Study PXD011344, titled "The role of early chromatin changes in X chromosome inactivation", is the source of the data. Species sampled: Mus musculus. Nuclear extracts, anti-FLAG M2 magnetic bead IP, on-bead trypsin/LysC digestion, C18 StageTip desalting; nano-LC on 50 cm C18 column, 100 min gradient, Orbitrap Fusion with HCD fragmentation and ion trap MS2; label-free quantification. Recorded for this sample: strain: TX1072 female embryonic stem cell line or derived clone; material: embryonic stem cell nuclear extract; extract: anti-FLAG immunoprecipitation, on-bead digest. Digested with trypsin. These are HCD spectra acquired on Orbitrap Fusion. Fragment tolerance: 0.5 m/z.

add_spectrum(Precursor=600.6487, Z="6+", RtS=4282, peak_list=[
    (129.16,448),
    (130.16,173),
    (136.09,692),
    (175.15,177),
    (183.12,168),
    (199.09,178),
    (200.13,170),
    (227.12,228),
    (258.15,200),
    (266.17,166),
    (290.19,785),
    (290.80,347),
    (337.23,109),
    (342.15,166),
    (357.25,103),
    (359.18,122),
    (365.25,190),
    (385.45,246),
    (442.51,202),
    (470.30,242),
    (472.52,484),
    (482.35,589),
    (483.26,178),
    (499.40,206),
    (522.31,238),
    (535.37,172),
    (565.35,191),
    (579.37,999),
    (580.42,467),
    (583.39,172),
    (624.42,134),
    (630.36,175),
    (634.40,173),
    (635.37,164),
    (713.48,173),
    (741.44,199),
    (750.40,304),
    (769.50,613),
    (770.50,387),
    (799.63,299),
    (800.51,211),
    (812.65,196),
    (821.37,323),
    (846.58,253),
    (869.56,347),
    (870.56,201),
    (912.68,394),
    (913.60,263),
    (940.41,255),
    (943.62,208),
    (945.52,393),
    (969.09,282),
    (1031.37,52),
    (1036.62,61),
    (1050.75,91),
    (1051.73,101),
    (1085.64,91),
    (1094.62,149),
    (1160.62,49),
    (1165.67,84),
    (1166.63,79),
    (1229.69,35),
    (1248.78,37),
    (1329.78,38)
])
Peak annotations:
175.15,y1
385.45,y3
482.35,y4
579.37,y5
290.19,y5^2
846.58,y8
943.62,y9
472.52,y9^2
750.40,y14^2
869.56,b8
940.41,b9
799.63,b15^2
912.68,b17^2
969.09,b18^2
1050.75,b19^2
183.12,b2-17
136.09,imm Y
483.26,y4 iso1
580.42,y5 iso1
870.56,b8 iso1
Best match: AKPQAEDEAPPRPPLPELYSPEDQPPAVPPLPR
P(correct): 0.90
Close rivals: none
Formula: C163H252N42O50 | Source protein: Pleckstrin homology domain-containing family A member 7 (Plekha7, Q3UIL6) | Residues: 908-940 | Protein's organism: Mus musculus | Measured neutral mass: 3597.849 Da | Stretches of unproven order: A1-E8, P10-L15, P16-E17, S20-Q24, P26-V28, L31-P32